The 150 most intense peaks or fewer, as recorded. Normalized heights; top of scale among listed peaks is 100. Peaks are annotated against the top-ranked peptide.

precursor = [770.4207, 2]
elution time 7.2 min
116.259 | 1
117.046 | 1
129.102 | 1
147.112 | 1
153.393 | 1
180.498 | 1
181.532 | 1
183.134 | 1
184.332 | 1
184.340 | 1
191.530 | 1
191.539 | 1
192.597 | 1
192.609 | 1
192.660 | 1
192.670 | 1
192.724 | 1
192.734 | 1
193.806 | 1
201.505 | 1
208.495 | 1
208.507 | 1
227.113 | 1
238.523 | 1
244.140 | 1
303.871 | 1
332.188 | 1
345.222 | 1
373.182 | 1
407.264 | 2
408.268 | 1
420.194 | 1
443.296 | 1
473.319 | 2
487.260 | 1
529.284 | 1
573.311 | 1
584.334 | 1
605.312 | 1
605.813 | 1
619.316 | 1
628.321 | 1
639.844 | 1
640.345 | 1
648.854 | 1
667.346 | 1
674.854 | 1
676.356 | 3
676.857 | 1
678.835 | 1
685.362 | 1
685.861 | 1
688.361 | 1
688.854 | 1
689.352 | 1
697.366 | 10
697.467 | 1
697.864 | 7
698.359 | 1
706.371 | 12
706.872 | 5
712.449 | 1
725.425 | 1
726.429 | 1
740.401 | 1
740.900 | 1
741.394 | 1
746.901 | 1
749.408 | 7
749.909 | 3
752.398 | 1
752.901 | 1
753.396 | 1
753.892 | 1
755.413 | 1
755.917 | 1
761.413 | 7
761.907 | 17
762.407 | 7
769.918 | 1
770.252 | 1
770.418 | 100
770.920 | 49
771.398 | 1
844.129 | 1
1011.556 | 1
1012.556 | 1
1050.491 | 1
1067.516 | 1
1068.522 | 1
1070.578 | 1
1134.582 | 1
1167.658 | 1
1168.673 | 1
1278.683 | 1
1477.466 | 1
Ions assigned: 147.112: y1 +K, 473.319: y4 +GLR, 1011.556: y9, 1167.658: y10 +R, 584.334: y10²⁺, 648.854: y11²⁺ +E, 244.140: b2 +SR, 373.182: b3 +E, 529.284: b4 +R, 1067.516: b9, 619.316: b11²⁺ +GL, 697.366: b12²⁺ +R, 129.102: y1-H2O, 1278.683: y11-H2O, 639.844: y11-H2O²⁺, 227.113: b2-NH3, 1050.491: b9-NH3, 688.361: b12-H2O²⁺, 688.854: b12-NH3²⁺, 761.413: parent-H2O²⁺, 761.907: parent-NH3²⁺, 770.418: parent²⁺, 640.345: y11-H2O²⁺ 13C, 689.352: b12-NH3²⁺ 13C, 697.864: b12²⁺ 13C, 762.407: parent-NH3²⁺ 13C, 770.920: parent²⁺ 13C, 1012.556: y9 13C, 1068.522: b9 13C
Rank 1: SRERPSQPEGLRK
Est. probability: 0.90
Formula: C63H110N24O21
Calculated monoisotopic mass: 1538.8277 Da
Error: -0.6 ppm
Intensity explained: 79%
Cleavages seen: 6 of 12
Protein match: Eukaryotic translation initiation factor 4 gamma 1 (EIF4G1, Q04637)
Position in protein: 1194-1206
Protein's organism: Homo sapiens
Neutral mass: 1538.827 Da
Order not fixed by the main ion series: S1-R2, P5-E9, G10-L11

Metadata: Sample from Homo sapiens. Sample conditions: material: right atrium biopsy; clinical group: mitral valve regurgitation; fraction: 3. Cleavage enzyme: trypsin. Fragmentation: HCD; instrument: Q Exactive.